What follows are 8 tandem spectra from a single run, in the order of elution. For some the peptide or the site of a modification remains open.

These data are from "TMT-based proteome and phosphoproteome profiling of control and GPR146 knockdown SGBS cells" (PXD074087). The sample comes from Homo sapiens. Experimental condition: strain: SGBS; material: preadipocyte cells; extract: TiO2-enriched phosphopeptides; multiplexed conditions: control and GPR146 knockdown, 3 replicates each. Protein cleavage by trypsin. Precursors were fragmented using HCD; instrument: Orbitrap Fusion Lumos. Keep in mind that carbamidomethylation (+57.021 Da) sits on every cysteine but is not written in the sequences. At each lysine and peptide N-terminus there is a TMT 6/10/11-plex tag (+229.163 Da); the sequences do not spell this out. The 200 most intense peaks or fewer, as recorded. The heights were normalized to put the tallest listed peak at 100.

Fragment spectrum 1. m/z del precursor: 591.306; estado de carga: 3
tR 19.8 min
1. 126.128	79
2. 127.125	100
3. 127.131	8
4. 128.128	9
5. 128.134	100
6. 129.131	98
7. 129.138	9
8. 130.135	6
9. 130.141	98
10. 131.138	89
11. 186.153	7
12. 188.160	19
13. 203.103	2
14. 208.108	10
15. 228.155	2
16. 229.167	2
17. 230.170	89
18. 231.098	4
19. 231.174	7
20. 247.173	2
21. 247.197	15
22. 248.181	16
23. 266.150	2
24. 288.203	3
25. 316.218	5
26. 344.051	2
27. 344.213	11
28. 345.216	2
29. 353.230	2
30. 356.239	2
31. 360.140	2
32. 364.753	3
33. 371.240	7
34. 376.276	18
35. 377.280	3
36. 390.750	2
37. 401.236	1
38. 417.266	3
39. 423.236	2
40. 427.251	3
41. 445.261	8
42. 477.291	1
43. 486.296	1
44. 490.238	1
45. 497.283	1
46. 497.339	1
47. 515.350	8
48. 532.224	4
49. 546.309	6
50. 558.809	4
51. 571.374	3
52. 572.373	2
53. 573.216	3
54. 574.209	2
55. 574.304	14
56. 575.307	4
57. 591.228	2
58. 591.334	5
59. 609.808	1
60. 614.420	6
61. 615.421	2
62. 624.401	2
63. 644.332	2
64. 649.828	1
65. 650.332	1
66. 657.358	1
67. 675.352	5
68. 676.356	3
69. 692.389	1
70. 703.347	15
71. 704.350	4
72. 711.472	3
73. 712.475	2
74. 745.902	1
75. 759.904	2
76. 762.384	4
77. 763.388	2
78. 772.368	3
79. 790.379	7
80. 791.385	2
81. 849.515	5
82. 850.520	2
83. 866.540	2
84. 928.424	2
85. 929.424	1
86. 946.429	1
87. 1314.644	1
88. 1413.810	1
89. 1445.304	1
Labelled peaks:
126.13  tag reporter
127.13  tag reporter
127.13  tag reporter
128.13  tag reporter
128.13  tag reporter
129.13  tag reporter
129.14  tag reporter
130.14  tag reporter
130.14  tag reporter
131.14  tag reporter
230.17  cleaved tag
231.17  cleaved tag 13C
316.22  a1
344.21  b1
345.22  b1 13C
353.23  int(PVR)
356.24  y4-17^2
360.14  int(TEE)
364.75  y4^2
376.28  y1
377.28  y1 13C
417.27  a2
427.25  b2-18
445.26  b2
486.30  y7-98^2
515.35  y2-17
546.31  a3
574.30  b3
575.31  b3 13C
614.42  y3-17
615.42  y3-17 13C
649.83  b10-98^2
650.33  b10-98^2 13C
675.35  a4
676.36  a4 13C
703.35  b4
704.35  b4 13C
711.47  y4-17
712.48  y4-17 13C
762.38  a5
763.39  a5 13C
772.37  b5-18
790.38  b5
791.39  b5 13C
946.43  b7-98
Top hit: NTEESSS[Phospho]PVRK
Estimated probability: 80%
Could also be: NTEESS[Phospho]SPVRK, probability 20%
The site of the modification is ambiguous.
Observed mass: 1770.896 Da

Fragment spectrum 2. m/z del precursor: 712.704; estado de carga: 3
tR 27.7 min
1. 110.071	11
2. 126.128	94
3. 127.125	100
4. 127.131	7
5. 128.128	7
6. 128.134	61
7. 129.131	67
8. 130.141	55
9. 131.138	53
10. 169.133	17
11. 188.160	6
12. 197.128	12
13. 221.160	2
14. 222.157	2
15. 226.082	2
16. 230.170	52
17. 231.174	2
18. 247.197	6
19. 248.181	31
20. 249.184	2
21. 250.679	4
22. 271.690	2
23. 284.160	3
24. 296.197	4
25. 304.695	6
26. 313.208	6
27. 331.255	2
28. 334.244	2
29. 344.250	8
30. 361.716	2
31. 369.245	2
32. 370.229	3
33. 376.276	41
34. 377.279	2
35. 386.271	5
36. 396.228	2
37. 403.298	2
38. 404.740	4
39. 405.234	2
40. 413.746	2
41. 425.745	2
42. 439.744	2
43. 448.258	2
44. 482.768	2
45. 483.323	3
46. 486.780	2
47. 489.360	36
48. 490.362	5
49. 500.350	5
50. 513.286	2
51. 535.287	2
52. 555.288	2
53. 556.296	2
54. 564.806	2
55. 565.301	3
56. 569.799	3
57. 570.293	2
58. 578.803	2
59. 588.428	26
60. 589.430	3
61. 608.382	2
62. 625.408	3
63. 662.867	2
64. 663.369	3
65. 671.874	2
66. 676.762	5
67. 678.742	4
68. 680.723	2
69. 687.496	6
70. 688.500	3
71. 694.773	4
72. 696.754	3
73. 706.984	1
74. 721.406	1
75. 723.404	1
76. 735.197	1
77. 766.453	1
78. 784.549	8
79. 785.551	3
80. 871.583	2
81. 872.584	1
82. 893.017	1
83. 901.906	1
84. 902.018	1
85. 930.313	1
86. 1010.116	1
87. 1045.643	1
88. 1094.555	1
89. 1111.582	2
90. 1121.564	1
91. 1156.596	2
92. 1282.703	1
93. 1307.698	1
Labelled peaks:
126.13  tag reporter
127.13  tag reporter
127.13  tag reporter
128.13  tag reporter
128.13  tag reporter
129.13  tag reporter
130.14  tag reporter
131.14  tag reporter
230.17  cleaved tag
231.17  cleaved tag 13C
271.69  b2^2
284.16  int(SPV)
296.20  int(PVV)
313.21  b3-98^2
344.25  y4^2
370.23  b4-98^2
376.28  y1
377.28  y1 13C
386.27  b1
413.75  b5-98^2
489.36  y2
490.36  y2 13C
588.43  y3
589.43  y3 13C
625.41  b3-98
687.50  y4
688.50  y4 13C
784.55  y5
785.55  y5 13C
871.58  y6
872.58  y6 13C
1045.64  y8
Top hit: RRT[Phospho]NSS[Phospho]SSSPVVLK
Estimated probability: 65%
Could also be: RRT[Phospho]NSSSS[Phospho]SPVVLK, probability 10%; RRT[Phospho]NSSS[Phospho]SSPVVLK, probability 10%; RRT[Phospho]NSSSSS[Phospho]PVVLK, probability 5%
The site of the modification is ambiguous.
Observed mass: 2135.090 Da

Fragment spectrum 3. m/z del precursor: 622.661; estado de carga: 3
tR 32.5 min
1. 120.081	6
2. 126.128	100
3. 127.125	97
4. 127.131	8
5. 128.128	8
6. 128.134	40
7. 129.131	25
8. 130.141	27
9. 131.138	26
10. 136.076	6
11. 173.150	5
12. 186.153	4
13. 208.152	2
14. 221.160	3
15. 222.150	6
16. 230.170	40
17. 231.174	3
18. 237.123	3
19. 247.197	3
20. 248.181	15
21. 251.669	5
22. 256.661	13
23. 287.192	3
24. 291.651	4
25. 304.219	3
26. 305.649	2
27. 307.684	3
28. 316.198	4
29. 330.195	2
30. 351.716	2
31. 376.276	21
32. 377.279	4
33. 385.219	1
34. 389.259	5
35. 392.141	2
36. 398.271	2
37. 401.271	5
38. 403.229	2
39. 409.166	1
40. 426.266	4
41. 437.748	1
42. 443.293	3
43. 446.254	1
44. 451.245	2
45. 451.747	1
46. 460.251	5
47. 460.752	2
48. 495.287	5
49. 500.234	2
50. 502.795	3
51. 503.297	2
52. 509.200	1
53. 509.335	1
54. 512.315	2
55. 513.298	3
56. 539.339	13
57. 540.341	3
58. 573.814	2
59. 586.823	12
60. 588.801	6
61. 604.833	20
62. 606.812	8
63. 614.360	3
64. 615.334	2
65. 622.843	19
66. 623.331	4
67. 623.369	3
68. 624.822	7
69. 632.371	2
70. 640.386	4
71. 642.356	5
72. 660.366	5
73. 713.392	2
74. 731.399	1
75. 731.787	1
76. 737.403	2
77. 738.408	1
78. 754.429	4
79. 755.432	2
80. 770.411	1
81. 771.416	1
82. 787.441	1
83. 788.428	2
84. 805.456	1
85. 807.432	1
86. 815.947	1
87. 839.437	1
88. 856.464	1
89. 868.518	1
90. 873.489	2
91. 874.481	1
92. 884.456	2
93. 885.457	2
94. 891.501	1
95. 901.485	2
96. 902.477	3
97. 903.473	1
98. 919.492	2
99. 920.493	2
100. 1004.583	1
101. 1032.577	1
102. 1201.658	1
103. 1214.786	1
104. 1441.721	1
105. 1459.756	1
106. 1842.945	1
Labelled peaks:
120.08  F immonium
126.13  tag reporter
127.13  tag reporter
127.13  tag reporter
128.13  tag reporter
128.13  tag reporter
129.13  tag reporter
130.14  tag reporter
131.14  tag reporter
136.08  Y immonium
222.15  b2^2
230.17  cleaved tag
231.17  cleaved tag 13C
256.66  b3-98^2
287.19  b1
305.65  b3^2
330.20  b4-98^2
376.28  y1
377.28  y1 13C
426.27  b2-17
443.29  b2
451.25  b7-98^2
451.75  b7-98^2 13C
500.23  b7^2
512.32  b3-98
539.34  y2
540.34  y2 13C
615.33  b10-98^2
640.39  y3
737.40  y4-17
738.41  y4-17 13C
754.43  y4
755.43  y4 13C
787.44  b6-98
901.49  b7-98
Top hit: GRS[Phospho]FAGNLNTYK
Estimated probability: 95%
Could also be: none close
Theoretical neutral mass: 1864.9602 Da | Intensity explained: 68% | Observed mass: 1864.961 Da

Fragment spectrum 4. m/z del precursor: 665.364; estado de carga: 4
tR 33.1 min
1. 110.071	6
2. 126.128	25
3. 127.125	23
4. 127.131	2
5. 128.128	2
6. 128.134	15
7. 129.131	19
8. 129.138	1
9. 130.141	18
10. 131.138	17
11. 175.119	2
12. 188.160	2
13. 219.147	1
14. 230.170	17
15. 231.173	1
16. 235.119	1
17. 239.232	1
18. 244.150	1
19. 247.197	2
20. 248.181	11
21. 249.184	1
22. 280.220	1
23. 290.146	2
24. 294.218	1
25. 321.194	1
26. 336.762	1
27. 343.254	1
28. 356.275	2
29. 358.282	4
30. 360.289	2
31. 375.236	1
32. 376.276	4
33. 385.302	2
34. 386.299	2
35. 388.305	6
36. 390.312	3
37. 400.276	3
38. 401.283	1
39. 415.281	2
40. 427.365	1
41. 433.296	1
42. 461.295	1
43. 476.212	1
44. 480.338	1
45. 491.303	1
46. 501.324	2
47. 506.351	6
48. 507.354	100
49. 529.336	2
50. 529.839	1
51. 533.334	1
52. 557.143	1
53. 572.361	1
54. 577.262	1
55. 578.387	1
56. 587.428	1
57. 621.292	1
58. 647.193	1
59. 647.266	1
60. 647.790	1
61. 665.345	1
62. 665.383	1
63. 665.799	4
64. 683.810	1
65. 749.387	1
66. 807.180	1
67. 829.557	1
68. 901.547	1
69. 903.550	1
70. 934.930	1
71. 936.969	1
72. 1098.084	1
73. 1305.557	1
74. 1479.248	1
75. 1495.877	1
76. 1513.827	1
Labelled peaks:
126.13  tag reporter
127.13  tag reporter
127.13  tag reporter
128.13  tag reporter
128.13  tag reporter
129.13  tag reporter
129.14  tag reporter
130.14  tag reporter
131.14  tag reporter
230.17  cleaved tag
231.17  cleaved tag 13C
294.22  b1^2
376.28  y1
415.28  b3^2
491.30  y2
529.34  b5^2
529.84  b5^2 13C
587.43  b1
749.39  y4
829.56  b3
Top hit: KIEIDNKVS[Phospho]DEEDK
Estimated probability: 90%
Could also be: none close
Theoretical neutral mass: 2657.4336 Da | Intensity explained: 46% | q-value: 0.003 | Observed mass: 2657.427 Da

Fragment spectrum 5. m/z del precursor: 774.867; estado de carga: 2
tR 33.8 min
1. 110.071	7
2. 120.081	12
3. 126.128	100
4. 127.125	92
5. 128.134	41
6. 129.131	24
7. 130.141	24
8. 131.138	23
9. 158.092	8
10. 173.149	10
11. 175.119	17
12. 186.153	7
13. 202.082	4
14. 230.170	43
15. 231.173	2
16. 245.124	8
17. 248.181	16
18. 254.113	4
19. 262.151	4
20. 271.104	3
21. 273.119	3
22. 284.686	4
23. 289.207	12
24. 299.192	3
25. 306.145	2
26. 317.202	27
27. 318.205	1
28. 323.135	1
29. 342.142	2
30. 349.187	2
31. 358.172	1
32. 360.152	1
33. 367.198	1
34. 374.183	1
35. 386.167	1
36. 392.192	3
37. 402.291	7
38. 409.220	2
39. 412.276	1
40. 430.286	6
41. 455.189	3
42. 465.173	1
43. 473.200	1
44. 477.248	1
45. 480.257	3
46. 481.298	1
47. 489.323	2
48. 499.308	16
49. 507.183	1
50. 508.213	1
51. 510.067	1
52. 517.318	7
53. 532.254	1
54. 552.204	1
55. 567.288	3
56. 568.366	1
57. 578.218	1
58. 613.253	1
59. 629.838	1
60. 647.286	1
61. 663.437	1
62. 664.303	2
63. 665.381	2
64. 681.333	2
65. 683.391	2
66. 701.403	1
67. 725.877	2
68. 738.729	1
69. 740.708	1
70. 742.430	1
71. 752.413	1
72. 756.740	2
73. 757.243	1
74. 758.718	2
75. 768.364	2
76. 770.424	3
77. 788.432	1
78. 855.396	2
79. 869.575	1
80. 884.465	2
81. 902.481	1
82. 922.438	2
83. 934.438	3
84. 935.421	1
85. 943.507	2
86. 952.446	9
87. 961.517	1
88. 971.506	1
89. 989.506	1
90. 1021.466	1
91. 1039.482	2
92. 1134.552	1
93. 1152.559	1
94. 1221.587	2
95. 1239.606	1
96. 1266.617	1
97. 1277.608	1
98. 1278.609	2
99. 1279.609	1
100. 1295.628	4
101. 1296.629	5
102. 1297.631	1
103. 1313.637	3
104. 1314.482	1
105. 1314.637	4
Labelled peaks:
120.08  F immonium
126.13  tag reporter
127.13  tag reporter
128.13  tag reporter
129.13  tag reporter
130.14  tag reporter
131.14  tag reporter
158.09  y1-17
175.12  y1
202.08  int(SN)
230.17  cleaved tag
231.17  cleaved tag 13C
245.12  y2-17
262.15  y2
273.12  int(NSA)
289.21  a1
306.15  int(SAF)
317.20  b1
318.21  b1 13C
360.15  int(SNSA)
386.17  int(PSSN)
392.19  y3-17
402.29  a2
409.22  y3
412.28  b2-18
430.29  b2
465.17  int(LS[Phospho]PS)
473.20  int(PSSNS)
480.26  y4
499.31  b3-98
567.29  y5
664.30  y6-17
681.33  y6
683.39  b5-98
725.88  prec-98^2
768.36  y7
770.42  b6-98
855.40  y8
884.47  b7-98
934.44  y9-18
935.42  y9-17
952.45  y9
971.51  b8-98
1021.47  y10-98
1134.55  y11-98
Top hit: SLS[Phospho]PSSNSAFSR
Estimated probability: 98%
Could also be: none close
Theoretical neutral mass: 1547.7184 Da | Intensity explained: 79% | Observed mass: 1547.719 Da

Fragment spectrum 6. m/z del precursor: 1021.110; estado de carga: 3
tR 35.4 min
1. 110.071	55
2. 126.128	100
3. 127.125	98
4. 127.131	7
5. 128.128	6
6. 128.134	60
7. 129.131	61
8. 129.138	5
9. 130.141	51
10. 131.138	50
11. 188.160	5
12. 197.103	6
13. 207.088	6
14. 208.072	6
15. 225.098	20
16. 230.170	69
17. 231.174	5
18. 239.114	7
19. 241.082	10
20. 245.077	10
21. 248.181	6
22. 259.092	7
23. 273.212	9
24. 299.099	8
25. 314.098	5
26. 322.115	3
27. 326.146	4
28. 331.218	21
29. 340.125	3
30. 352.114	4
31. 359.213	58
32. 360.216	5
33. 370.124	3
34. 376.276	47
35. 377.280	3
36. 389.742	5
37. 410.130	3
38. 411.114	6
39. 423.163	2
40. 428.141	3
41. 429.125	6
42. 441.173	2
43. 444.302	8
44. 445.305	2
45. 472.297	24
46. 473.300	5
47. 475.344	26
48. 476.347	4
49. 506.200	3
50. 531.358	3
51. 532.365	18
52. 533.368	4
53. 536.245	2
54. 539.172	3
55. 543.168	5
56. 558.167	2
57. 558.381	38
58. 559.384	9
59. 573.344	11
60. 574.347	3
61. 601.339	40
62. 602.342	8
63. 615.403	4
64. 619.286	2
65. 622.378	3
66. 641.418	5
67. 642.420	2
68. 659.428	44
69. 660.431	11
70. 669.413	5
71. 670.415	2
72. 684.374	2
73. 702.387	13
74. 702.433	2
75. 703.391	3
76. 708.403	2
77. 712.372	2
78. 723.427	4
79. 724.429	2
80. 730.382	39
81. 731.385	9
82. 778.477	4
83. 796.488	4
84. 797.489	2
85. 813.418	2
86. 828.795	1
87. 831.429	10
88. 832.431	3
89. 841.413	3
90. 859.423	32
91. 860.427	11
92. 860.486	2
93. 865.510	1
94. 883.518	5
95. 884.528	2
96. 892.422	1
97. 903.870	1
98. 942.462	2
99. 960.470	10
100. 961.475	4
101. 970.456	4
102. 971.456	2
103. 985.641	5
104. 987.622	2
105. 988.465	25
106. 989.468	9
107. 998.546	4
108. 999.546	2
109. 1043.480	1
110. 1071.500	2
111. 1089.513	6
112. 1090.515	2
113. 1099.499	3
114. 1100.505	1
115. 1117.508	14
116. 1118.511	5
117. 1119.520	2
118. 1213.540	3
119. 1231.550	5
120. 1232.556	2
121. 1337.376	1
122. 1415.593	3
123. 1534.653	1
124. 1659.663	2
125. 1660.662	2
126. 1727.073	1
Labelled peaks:
110.07  H immonium
126.13  tag reporter
127.13  tag reporter
127.13  tag reporter
128.13  tag reporter
128.13  tag reporter
129.13  tag reporter
129.14  tag reporter
130.14  tag reporter
131.14  tag reporter
230.17  cleaved tag
231.17  cleaved tag 13C
239.11  int(HT)
241.08  int(EE-18)
245.08  int(DE)
259.09  int(EE)
331.22  a1
359.21  b1
360.22  b1 13C
376.28  y1
377.28  y1 13C
444.30  a2
445.31  a2 13C
472.30  b2
473.30  b2 13C
475.34  y2
476.35  y2 13C
558.38  y3-64
559.38  y3-64 13C
573.34  a3
574.35  a3 13C
601.34  b3
602.34  b3 13C
622.38  y3
659.43  y4-64
660.43  y4-64 13C
702.39  a4
703.39  a4 13C
712.37  b4-18
723.43  y4
724.43  y4 13C
730.38  b4
731.39  b4 13C
796.49  y5-64
797.49  y5-64 13C
831.43  a5
832.43  a5 13C
841.41  b5-18
859.42  b5
860.43  b5 13C
860.49  y5
960.47  a6
961.48  a6 13C
970.46  b6-18
971.46  b6-18 13C
988.47  b6
989.47  b6 13C
1089.51  a7
1090.52  a7 13C
1099.50  b7-18
1100.51  b7-18 13C
1117.51  b7
1118.51  b7 13C
1119.52  b7 13C2
1213.54  b8-18
1231.55  b8
1232.56  b8 13C
1415.59  b10-18
1659.66  b12-18
1660.66  b12-18 13C
Top hit: ELEEEEENSDEDELDS[Phospho]HTM[Oxidation]VK
Estimated probability: 70%
Could also be: ELEEEEENS[Phospho]DEDELDSHTM[Oxidation]VK, probability 25%
The site of the modification is ambiguous.
Observed mass: 3060.308 Da

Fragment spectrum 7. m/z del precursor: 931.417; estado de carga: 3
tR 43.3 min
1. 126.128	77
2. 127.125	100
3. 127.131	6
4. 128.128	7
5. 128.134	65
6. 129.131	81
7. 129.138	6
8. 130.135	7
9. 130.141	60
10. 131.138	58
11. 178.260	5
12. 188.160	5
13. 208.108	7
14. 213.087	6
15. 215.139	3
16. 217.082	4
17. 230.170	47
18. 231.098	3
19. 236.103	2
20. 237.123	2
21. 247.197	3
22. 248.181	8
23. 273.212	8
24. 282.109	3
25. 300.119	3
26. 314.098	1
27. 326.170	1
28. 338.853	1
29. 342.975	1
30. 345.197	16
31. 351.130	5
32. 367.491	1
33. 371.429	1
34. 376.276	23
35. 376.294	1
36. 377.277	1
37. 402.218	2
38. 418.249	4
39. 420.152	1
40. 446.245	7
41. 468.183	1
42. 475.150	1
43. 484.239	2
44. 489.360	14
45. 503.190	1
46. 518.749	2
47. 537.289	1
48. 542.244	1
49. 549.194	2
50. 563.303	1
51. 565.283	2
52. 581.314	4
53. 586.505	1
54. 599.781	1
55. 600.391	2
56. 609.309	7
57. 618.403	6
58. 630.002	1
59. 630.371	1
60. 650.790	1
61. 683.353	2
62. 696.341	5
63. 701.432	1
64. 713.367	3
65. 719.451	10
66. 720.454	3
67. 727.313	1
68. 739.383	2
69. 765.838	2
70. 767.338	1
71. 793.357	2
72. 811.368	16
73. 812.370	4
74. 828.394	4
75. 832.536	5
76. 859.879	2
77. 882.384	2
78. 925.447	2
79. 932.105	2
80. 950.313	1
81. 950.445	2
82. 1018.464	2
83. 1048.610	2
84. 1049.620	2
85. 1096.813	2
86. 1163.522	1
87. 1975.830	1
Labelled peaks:
126.13  tag reporter
127.13  tag reporter
127.13  tag reporter
128.13  tag reporter
128.13  tag reporter
129.13  tag reporter
129.14  tag reporter
130.14  tag reporter
130.14  tag reporter
131.14  tag reporter
213.09  int(PD)
215.14  int(IT)
217.08  int(SE)
230.17  cleaved tag
231.10  int(TE)
282.11  int(PDS-18)
300.12  int(PDS)
345.20  b1
376.28  y1
377.28  y1 13C
418.25  a2
446.25  b2
484.24  b6^2
489.36  y2
518.75  b7-18^2
542.24  int(PDSEI)
581.31  a3
599.78  b9^2
600.39  y3-18
609.31  b3
618.40  y3
696.34  b4
719.45  y4
720.45  y4 13C
793.36  b5-18
811.37  b5
812.37  b5 13C
832.54  y5
950.45  b6-17
1048.61  y7
1049.62  y7 13C
1975.83  b16-98
Top hit: DTYSDRSGSS[Phospho]S[Phospho]PDSEITELK
Estimated probability: 40%
Could also be: DTYSDRS[Phospho]GSSS[Phospho]PDSEITELK, probability 30%; DTYSDRS[Phospho]GSS[Phospho]SPDSEITELK, probability 10%; DTYSDRS[Phospho]GS[Phospho]SSPDSEITELK, probability 5%
The site of the modification is ambiguous.
Observed mass: 2791.229 Da

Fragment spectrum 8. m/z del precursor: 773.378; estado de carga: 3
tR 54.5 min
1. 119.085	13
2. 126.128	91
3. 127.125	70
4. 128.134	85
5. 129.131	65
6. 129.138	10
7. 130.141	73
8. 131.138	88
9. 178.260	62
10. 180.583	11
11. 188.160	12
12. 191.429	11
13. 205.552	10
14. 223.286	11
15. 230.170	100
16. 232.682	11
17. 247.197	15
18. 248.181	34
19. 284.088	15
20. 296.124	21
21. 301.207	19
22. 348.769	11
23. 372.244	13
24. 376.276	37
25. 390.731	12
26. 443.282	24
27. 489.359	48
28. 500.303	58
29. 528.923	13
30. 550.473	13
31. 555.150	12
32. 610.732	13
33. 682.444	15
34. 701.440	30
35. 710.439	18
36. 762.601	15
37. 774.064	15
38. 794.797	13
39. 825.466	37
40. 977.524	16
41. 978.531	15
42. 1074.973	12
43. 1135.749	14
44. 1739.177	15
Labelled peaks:
126.13  tag reporter
127.13  tag reporter
128.13  tag reporter
129.13  tag reporter
129.14  tag reporter
130.14  tag reporter
131.14  tag reporter
230.17  cleaved tag
301.21  b1
372.24  b2
376.28  y1
443.28  b3
489.36  y2
500.30  b4
682.44  a6
701.44  y4
710.44  b6
825.47  b7
Top hit: AAAGPLDM[Oxidation]SLPS[Phospho]T[Phospho]PDIK
Estimated probability: 45%
Could also be: AAAGPLDM[Oxidation]S[Phospho]LPST[Phospho]PDIK, probability 35%; AAAGPLDM[Oxidation]S[Phospho]LPS[Phospho]TPDIK, probability 15%
The site of the modification is ambiguous.
Observed mass: 2317.112 Da